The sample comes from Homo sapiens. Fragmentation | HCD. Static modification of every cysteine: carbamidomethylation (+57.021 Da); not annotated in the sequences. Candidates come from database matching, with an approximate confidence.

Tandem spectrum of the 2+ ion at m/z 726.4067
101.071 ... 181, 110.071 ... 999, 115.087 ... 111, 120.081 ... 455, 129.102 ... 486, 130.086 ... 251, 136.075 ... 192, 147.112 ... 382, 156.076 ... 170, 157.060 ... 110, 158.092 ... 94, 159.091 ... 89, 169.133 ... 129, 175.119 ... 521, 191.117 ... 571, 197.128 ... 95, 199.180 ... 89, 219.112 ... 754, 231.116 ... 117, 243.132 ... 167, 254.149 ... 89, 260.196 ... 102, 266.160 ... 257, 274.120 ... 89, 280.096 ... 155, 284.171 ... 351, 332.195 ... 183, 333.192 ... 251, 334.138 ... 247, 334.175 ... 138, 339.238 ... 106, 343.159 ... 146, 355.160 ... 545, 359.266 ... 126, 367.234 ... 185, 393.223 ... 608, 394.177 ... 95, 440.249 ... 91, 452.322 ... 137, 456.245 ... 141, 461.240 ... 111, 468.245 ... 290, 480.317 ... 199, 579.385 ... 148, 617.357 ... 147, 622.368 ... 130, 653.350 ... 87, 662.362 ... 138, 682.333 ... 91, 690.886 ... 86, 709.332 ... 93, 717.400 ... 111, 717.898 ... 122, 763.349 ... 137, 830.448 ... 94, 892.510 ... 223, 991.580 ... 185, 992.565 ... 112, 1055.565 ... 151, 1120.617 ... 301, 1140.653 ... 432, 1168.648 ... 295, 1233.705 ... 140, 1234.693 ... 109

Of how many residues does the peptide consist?
It contains 12 residues.

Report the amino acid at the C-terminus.
The residue is lysine (K).

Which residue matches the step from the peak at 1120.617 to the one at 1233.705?
The residue matching the gap of 113.088 is leucine or isoleucine (L/I), residue mass 113.084.

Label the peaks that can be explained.
y1 = 147.112 | y2 = 284.171 | y5 = 622.368 | y7 = 892.510 | y8 = 991.580 | y9 = 1120.617 | y10 = 1233.705 | y10++ = 617.357 | y11++ = 690.886 | b2 = 219.112 | b3 = 332.195 | b4 = 461.240 | b7 = 830.448 | b9 = 1055.565 | b10 = 1168.648 | b11++ = 653.350 | y1-H2O = 129.102 | y1-NH3 = 130.086 | y2-H2O = 266.160 | a2 = 191.117 | a10 = 1140.653 | prec-H2O++ = 717.400 | prec-NH3++ = 717.898 | internal LE = 243.132 | internal EVN = 343.159 | internal LEVN = 456.245 | Imm-Q = 101.071 | Imm-H = 110.071 | Imm-F = 120.081

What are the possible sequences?
AFLEVNRPQIHK
ID confidence: 99%

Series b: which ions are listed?
b2, b3, b4, b7, b9, b10 and b11.

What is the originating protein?
Holliday junction recognition protein (HJURP, Q8NCD3), residues 358 to 369.